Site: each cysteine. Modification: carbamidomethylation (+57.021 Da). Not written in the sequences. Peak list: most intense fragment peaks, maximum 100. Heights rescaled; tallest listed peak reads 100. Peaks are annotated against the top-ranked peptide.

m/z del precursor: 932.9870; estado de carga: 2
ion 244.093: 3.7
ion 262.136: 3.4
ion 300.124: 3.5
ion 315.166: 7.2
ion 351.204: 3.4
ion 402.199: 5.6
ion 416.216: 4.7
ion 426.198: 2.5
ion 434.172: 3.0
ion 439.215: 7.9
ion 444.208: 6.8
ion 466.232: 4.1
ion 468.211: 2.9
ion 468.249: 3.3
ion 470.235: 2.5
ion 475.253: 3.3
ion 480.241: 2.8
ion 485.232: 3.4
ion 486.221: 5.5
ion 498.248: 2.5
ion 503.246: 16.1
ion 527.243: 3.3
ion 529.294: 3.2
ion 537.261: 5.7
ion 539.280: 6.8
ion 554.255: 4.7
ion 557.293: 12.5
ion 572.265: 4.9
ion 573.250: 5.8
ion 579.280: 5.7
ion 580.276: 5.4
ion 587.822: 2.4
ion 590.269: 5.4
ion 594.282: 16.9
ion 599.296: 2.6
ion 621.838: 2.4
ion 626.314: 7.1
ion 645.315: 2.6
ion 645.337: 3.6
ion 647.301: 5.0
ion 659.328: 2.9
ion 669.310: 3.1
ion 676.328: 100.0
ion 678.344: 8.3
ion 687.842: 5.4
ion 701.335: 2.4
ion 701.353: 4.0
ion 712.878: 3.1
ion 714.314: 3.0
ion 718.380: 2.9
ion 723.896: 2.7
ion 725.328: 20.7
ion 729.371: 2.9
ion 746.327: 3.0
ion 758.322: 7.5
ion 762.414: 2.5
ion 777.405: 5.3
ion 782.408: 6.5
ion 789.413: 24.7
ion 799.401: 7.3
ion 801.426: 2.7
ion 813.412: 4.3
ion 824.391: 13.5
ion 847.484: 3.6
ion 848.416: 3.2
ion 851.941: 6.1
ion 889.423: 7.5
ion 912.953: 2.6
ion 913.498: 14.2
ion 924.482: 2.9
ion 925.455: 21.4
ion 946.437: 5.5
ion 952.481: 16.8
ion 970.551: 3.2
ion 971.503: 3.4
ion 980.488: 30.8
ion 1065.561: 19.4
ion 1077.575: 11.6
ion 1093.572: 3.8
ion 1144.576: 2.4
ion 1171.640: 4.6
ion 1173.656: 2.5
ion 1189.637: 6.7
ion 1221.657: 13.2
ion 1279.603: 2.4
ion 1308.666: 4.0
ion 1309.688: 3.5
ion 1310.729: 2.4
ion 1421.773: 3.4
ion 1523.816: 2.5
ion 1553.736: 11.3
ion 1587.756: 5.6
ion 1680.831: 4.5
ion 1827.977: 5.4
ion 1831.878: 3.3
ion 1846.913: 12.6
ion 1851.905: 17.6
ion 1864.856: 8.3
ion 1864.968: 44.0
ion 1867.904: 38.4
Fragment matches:
262.136: y2 +DK
579.280: y5 +PGY
676.328: y6 +P
789.413: y7 +L
952.481: y8 +Y
1065.561: y9 +L
1221.657: y11 +GV
1308.666: y12 +S
1421.773: y13 +L
244.093: b3 +ADG
444.208: b5 +VT
557.293: b6 +L
701.353: b8 +SG
913.498: b10 +VL
1189.637: b12 +YL
426.198: b5-H2O
539.280: b6-H2O
626.314: b7-H2O
782.408: b9-H2O
1171.640: b12-H2O
416.216: a5
529.294: a6
924.482: precursor-NH3^2
1864.968: precursor
Top candidate: ADGVTLSGVLYLPPGYDK
Match confidence: 0.99
Calculated monoisotopic mass: 1863.9618 Da
Precursor mass error: -1.3 ppm
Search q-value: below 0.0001
Protein: Aminoacyl peptidase (CCNA_02753, A0A0H3C9W9)
Position in protein: 560-577
Residues whose order the peaks leave open: A1-G3, V4-T5, P14-Y16, D17-K18

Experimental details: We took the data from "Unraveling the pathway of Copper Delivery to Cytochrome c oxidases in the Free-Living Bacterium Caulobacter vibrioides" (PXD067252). The sample was taken from Caulobacter vibrioides NA1000. Conditions of this sample: strain: NA1000; material: whole cells. Digested with trypsin. Analysis was carried out on timsTOF Pro.